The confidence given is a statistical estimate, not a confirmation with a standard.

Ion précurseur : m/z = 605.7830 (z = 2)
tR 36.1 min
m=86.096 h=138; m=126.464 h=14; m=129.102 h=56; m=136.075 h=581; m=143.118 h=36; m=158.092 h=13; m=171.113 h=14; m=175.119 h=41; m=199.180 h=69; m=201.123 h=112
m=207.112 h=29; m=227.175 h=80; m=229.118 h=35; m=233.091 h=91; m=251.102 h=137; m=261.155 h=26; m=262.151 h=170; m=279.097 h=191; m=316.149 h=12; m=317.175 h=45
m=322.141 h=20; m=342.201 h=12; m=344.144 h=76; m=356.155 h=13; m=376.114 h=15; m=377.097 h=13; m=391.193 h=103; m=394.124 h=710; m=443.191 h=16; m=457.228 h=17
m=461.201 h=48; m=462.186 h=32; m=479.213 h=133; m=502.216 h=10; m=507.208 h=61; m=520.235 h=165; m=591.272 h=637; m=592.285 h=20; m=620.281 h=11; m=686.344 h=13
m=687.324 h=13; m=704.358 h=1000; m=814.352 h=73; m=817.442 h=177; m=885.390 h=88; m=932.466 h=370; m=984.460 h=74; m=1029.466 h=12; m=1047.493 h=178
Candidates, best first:
* YDDILAEESR - 0.99
Elemental formula: C51H79N13O21
Error: +0.1 ppm
Species: Sordaria macrospora
Specificity: one end was not made by the enzyme
Assigned peaks: y1 at 175.119, y2 at 262.151, y3 at 391.193, y4 at 520.235, y5 at 591.272, y6 at 704.358, y7 at 817.442, y8 at 932.466, y9 at 1047.493, b2 at 279.097, b3 at 394.124, b4 at 507.208, y1-NH3 at 158.092, y6-H2O at 686.344, y6-NH3 at 687.324, b3-H2O at 376.114, a2 at 251.102, a4 at 479.213, IL-CO internal at 199.180, DI-CO internal at 201.123, IL internal at 227.175, DI internal at 229.118, DIL internal at 342.201, DDI internal at 344.144, DDIL internal at 457.228, immonium L/I at 86.096, immonium Y at 136.075

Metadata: Material from Sordaria macrospora was analysed. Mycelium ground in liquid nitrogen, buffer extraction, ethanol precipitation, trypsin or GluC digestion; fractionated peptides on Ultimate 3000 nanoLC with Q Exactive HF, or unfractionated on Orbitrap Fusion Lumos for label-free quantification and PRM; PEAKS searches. Conditions of this sample: strain: R19027 (wild type); genotype: wild type; genome: PRJNA391581; material: mycelium; time: 7 days; medium: BMM liquid medium; method: trypsin digestion, pH 8. Protease for the digest: trypsin.